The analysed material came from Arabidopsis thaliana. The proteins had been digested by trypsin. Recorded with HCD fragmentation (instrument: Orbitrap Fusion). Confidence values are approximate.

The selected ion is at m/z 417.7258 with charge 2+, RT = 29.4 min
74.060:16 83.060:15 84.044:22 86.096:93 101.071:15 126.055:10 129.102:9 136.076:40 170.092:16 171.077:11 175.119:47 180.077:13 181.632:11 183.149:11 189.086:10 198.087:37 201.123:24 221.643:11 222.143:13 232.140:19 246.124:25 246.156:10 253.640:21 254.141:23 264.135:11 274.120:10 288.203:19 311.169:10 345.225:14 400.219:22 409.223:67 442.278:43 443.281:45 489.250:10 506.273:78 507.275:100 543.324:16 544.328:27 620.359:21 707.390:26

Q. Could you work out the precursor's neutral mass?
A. Multiplying (m/z − 1.00728) by 2 gives a neutral mass of 833.437 Da.

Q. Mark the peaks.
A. y_1 +R 175.12 | y_2 +A 246.16 | y_3 +Y 409.22 | y_4 +P 506.27 | y_4 2+ 253.64 | y_4-NH3 489.25 | b_2-H2O 198.09 | b_3-H2O 311.17 | a_1 101.07 | internal-SI 201.12 | immonium Q-NH3 84.04 | immonium L/I 86.10 | immonium Y 136.08

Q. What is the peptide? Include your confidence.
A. QSIPYAR
Posterior probability: 95%

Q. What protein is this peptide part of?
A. Thioredoxin-like protein HCF164, chloroplastic (HCF164, O23166), residues 232 to 238 (shared; other genes: 1).